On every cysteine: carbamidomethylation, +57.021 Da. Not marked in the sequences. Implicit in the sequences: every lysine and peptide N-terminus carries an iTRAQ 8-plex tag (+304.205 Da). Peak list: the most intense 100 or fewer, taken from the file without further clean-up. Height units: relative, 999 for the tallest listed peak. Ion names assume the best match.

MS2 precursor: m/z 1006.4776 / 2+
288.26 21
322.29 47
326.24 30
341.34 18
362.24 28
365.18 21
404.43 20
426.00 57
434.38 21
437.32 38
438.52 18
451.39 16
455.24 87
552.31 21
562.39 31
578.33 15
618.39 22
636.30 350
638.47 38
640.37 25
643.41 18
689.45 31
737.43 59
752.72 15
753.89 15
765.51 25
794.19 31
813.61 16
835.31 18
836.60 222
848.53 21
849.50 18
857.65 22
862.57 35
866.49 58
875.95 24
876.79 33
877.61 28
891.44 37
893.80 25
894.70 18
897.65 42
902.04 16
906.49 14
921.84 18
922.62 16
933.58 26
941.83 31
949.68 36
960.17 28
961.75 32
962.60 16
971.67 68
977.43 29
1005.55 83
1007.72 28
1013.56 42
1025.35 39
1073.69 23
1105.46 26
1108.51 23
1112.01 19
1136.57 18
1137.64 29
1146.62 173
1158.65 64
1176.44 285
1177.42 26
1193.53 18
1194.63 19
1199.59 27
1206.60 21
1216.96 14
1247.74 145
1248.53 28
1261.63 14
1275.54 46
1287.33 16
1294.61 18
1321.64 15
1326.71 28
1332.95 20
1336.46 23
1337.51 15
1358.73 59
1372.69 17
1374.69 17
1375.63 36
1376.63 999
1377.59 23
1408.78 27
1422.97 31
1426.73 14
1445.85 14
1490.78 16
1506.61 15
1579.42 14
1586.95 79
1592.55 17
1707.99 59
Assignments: b(1) 362.24; y(3) 426.00; y(5)-H2O 618.39; y(5) 636.30; b(3) 638.47; b(4) 737.43; y(6) 765.51; b(5) 836.60; y(7)-H2O 848.53; y(7) 866.49; a(6) 971.67; y(8) 1013.56; b(7) 1146.62; y(9)-H2O 1158.65; y(9) 1176.44; y(9) iso1 1177.42; b(8) 1247.74; y(10) 1275.54; b(9)-H2O 1358.73; b(9) 1376.63; b(9) iso1 1377.59; b(11) 1586.95
Peptide call: GFEVVYM(ox)TEPIDEY
Conf.: 99%
Mods: oxidation on M7
Formula: C85[13C]7H134N17[15N]O30S
Calculated monoisotopic mass: 2010.9439 Da
Precursor mass error: -1.6 ppm
Matched intensity: 60%
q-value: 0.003
Measured neutral mass: 2010.941 Da
Peptide ends: one end was not made by the enzyme

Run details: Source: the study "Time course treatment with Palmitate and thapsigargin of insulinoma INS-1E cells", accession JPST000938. Sample: Rattus rattus. Experimental condition: material: INS-1E insulinoma cells; strain: INS-1E. Protease for the digest: trypsin. Acquisition: CID on LTQ Orbitrap Velos. Fragment m/z values are accurate only to about 0.5.